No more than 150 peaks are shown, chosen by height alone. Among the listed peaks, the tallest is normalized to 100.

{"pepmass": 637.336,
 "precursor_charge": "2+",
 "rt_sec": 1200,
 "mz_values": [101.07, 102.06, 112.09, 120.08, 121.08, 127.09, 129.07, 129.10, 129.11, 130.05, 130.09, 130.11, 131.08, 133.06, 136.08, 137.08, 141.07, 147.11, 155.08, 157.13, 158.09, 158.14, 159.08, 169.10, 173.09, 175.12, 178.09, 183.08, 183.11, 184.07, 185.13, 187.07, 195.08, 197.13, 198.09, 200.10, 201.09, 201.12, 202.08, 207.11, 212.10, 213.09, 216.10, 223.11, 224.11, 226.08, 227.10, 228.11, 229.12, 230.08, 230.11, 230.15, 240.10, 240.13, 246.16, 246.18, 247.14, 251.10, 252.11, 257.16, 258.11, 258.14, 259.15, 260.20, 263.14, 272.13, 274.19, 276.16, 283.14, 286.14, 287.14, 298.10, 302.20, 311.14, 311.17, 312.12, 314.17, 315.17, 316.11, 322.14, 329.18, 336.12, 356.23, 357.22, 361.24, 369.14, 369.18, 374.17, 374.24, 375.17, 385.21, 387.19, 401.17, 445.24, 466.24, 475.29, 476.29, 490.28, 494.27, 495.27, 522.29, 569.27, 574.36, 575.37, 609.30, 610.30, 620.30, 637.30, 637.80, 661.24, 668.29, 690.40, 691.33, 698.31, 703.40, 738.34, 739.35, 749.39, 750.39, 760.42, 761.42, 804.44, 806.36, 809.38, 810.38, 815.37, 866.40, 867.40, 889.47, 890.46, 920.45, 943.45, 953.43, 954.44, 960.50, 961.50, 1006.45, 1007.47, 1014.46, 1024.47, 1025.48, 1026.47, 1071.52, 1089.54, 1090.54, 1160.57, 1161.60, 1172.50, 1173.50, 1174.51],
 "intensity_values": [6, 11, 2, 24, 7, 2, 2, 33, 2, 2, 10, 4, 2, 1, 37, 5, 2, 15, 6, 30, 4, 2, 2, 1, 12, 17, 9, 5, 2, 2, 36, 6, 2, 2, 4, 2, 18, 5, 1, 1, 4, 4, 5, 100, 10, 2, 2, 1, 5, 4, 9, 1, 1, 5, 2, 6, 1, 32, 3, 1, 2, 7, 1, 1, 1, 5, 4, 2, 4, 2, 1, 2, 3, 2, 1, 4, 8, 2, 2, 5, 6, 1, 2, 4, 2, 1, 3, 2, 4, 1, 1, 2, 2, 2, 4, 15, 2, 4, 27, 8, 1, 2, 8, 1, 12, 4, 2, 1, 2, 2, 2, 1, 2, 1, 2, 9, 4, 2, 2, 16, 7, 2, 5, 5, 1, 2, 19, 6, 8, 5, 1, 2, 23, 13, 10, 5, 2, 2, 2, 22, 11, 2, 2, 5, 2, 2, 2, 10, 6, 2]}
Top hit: LAEAEGEVTQVK (almost certain, 99%)
Modifications: none; Chemical formula: C54H92N14O21; Explained intensity: 29%; Source protein: Uncharacterized protein (PTTT1_LOCUS46461, A0A8J9SHI5); Protein positions: 252-263; Stretches of unproven order: none
Annotated peaks: 101.07 = Imm-Q, 102.06 = Imm-E, 129.10 = y1-H2O, 130.09 = y1-NH3, 147.11 = y1, 157.13 = a2, 158.14 = a2 iso1, 185.13 = b2, 240.10 = AEG-H2O internal, 246.18 = y2, 258.11 = AEG internal, 272.13 = AEA internal, 286.14 = GEV internal, 298.10 = EGE-H2O internal, 311.17 = VTQ-H2O internal, 314.17 = b3, 315.17 = b3 iso1, 316.11 = EGE internal, 329.18 = VTQ internal, 356.23 = y3-H2O, 357.22 = y3-NH3, 374.24 = y3, 385.21 = b4, 387.19 = GEVT internal, 401.17 = AEAE internal, 445.24 = y8++, 475.29 = y4, 476.29 = y4 iso1, 574.36 = y5, 575.37 = y5 iso1, 703.40 = y6, 760.42 = y7, 761.42 = y7 iso1, 889.47 = y8, 960.50 = y9, 1071.52 = y10-H2O, 1089.54 = y10, 1090.54 = y10 iso1, 1160.57 = y11

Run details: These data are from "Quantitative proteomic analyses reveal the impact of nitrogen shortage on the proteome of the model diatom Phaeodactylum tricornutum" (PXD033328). Sample from Phaeodactylum tricornutum. Proteolytic enzyme: trypsin. Note that the data were acquired on Q Exactive HF with HCD fragmentation.